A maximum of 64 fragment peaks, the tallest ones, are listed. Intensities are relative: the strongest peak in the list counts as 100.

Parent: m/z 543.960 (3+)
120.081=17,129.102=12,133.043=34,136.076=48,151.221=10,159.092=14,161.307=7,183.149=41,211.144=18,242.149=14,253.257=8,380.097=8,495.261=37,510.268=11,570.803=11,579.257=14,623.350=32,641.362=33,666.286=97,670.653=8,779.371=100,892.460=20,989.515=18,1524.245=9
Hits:
1) LQQASLPLLSNTNCK 0.90
PTMs: none
Chemical formula: C69H120N20O23S
Calculated mass: 1628.8556 Da
Cleavages seen: 6 of 14
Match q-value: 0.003
Neutral mass: 1628.858 Da
Matched peaks:
- 579.257: y5+
- 666.286: y6+
- 779.371: y7+
- 892.460: y8+
- 989.515: y9+
- 495.261: y9++
- 242.149: b2+
- 641.362: b6+
- 129.102: y1-H2O+
- 510.268: b5-H2O+
- 623.350: b6-H2O+
- 183.149: int. LP-CO
- 211.144: int. LP

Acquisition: Which fragmentation method? HCD.